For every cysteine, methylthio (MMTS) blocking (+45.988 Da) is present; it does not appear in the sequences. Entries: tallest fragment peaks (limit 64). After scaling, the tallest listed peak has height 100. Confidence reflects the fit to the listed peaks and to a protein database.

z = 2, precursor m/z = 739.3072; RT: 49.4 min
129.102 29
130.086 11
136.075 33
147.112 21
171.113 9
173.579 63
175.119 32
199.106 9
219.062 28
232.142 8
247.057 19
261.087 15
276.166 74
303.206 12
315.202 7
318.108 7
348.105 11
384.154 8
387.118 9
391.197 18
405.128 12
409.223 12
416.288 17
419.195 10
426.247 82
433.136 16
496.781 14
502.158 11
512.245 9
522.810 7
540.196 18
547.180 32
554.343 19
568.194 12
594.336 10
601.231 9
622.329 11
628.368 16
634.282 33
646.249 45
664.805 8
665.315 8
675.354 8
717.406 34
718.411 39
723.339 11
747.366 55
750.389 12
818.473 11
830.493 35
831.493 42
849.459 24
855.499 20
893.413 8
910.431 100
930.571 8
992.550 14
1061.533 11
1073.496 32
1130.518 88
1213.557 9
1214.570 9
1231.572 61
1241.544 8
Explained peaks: 175.119 (y1), 276.166 (y2), 391.197 (y3), 634.282 (y5), 747.366 (y6), 910.431 (y7), 1073.496 (y8), 1130.518 (y9), 1231.572 (y10), 664.805 (y11(2+)), 247.057 (b2), 348.105 (b3), 405.128 (b4), 568.194 (b5), 893.413 (y7-NH3), 1213.557 (y10-H2O), 387.118 (b4-H2O), 219.062 (a2), 540.196 (a5), 171.113 (internal-PT-CO), 199.106 (internal-PT), 384.154 (internal-GYY), 419.195 (internal-PTGY), 136.075 (immonium Y), 1214.570 (y10-H2O+i)
Candidate: CPTGYYLNEDTR
Probability correct: 0.99
Theoretical neutral mass: 1476.6014 Da
Mass error: -1.0 ppm
Bond coverage: 10 of 11
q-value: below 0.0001
Protein's organism: Mus musculus
Precursor neutral mass: 1476.600 Da
Order taken from the database: N8-E9

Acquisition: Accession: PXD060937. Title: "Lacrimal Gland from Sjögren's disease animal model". Sample organism: Mus musculus. The sample: material: lacrimal gland; strain: NOR/LtJ (NOD-derived); health: Sjögren's disease model (dry eye); time: 38 weeks of age; extract: urea lysate, S-Trap tryptic digest. The peptides result from digestion with trypsin. Instrument used: Orbitrap Fusion ETD. Fragmentation used: HCD.